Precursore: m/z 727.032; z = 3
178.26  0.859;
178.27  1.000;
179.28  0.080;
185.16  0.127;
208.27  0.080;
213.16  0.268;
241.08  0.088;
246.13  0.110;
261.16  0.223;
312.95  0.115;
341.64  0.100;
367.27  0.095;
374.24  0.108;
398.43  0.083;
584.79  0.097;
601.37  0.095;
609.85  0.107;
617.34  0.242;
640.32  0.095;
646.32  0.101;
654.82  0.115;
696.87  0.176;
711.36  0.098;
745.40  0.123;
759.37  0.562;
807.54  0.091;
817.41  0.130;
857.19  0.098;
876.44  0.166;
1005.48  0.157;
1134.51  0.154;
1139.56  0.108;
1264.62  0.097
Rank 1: VLLFQTQSQEEMQGWINK (secure, 99%)
Theoretical neutral mass: 2178.0779 Da
Bond coverage: 9 of 17
Peak annotations:
a2 185.16
b2 213.16
y2 261.16
y3 374.24
b5 601.37
y5 617.34
y6 745.40
y7 876.44
y8 1005.48
y9 1134.51

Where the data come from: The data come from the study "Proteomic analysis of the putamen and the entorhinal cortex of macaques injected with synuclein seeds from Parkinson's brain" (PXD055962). Sample conditions: organism: Papio (baboon). Enzyme: trypsin. The fragmentation method was HCD, and the measurements were made on Orbitrap Fusion Lumos.